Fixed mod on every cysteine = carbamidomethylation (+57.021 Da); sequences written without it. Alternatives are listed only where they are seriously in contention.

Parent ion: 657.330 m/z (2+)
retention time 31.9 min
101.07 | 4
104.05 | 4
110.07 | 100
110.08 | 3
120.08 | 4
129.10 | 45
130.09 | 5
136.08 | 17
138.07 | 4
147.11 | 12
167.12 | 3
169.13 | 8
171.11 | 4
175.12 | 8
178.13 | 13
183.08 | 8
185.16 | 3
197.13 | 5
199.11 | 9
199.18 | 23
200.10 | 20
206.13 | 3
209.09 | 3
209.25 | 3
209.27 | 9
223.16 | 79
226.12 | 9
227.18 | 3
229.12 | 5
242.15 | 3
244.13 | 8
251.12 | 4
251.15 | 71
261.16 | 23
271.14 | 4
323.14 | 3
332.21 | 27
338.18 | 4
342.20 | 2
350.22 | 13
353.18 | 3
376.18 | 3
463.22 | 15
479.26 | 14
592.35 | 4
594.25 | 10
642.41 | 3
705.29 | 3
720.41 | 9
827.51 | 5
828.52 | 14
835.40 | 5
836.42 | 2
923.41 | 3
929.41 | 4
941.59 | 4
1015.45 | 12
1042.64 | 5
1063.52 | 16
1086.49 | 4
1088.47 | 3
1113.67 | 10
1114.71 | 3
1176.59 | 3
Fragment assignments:
m/z 147.11: y1 +K
m/z 261.16: y2 +N
m/z 376.18: y3 +D
m/z 463.22: y4 +S
m/z 594.25: y5 +M
m/z 835.40: y7 +LQ
m/z 1063.52: y9 +VE
m/z 1176.59: y10 +L
m/z 251.15: b2 +HL
m/z 350.22: b3 +V
m/z 479.26: b4 +E
m/z 592.35: b5 +L
m/z 720.41: b6 +Q
m/z 129.10: y1-H2O
m/z 130.09: y1-NH3
m/z 244.13: y2-NH3
m/z 705.29: y6-NH3
m/z 332.21: b3-H2O
m/z 223.16: a2
m/z 229.12: internal-VE
m/z 242.15: internal-LQ
m/z 342.20: internal-LVE
m/z 101.07: imm. Q
m/z 104.05: imm. M
m/z 110.07: imm. H
Interpretation: HLVELQMSDNK
Conf.: confident, 99%
Elemental formula: C55H92N16O19S; Calculated monoisotopic mass: 1312.6445 Da; Source protein: Ribonuclease inhibitor (RNH1, A0ABI7W5Q9); Taxon: Felis catus; Order taken from the database: none

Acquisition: The sample under study is from Felis catus. Sample details: material: brain tissue; health: healthy. Protein cleavage by trypsin. Precursors were fragmented using HCD; instrument: Q Exactive HF.